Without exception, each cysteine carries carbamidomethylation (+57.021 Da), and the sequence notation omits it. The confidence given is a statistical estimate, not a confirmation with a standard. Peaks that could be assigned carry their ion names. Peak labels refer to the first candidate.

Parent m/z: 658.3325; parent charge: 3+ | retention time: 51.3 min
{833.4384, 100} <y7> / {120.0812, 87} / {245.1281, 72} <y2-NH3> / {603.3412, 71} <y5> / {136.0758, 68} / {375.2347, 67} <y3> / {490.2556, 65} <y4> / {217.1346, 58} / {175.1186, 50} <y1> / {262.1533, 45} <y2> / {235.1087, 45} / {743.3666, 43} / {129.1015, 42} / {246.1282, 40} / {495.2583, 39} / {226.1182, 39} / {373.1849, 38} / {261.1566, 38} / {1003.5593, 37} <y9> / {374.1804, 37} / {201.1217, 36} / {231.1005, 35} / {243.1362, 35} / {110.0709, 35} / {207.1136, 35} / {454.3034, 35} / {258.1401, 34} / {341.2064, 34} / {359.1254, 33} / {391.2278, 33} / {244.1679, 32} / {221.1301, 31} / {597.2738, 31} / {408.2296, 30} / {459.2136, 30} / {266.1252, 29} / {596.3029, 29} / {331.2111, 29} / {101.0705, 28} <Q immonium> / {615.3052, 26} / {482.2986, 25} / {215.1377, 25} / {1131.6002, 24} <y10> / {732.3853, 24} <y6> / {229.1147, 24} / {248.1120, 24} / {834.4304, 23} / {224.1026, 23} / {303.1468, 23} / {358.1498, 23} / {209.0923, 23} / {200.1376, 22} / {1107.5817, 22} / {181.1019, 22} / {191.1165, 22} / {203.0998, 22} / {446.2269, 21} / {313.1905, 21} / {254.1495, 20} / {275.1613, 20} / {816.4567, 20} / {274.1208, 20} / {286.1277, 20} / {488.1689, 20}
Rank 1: NDQEQLLQGITELDISR selected as M+1
Certainty: highly likely, 90%
Modified residues: none; Molecular formula: C82H138N24O32; Cleavages seen: 9 of 16

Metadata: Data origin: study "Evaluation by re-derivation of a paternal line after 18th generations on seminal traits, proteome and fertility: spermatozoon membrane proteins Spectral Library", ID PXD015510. The sample was obtained from Oryctolagus cuniculus cuniculus. For digestion, trypsin was used. Instrument: TripleTOF 5600.